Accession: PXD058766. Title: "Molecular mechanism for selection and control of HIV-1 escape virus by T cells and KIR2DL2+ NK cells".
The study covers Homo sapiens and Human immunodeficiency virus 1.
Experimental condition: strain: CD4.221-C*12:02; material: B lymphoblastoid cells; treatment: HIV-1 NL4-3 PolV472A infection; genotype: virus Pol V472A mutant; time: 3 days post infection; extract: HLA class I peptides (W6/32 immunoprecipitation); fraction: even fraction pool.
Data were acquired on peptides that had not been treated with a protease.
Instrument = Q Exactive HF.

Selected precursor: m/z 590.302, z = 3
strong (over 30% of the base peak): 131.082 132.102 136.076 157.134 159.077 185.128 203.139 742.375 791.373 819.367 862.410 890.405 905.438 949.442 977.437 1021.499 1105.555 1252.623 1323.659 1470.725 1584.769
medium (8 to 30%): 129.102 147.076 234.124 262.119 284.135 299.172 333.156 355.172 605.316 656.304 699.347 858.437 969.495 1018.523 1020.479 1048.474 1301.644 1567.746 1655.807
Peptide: LANFAFSIYHHLAHQ
Estimated confidence: confident, 99%
Mods: none; Monoisotopic mass: 1767.8845 Da; Explained intensity: 47%; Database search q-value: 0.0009; From protein: Alpha-1-antiproteinase (SERPINA1, P34955); Location: 52-66; Precursor neutral mass: 1767.884 Da
Fragment matches: 157.134 (a2); 1252.623 (y10); 1323.659 (y11); 1105.555 (y9); 905.438 (y7); 1584.769 (y13); 185.128 (b2); 1470.725 (y12); 136.076 (Y immonium); 742.375 (y6); 333.156 (internal ANF); 284.135 (y2); 605.316 (y5); 1655.807 (y14); 299.172 (b3); 234.124 (internal NF-CO); 262.119 (internal NF); 1018.523 (y8); 147.076 (y1); 355.172 (y3); 1567.746 (y13-NH3); 1301.644 (b11)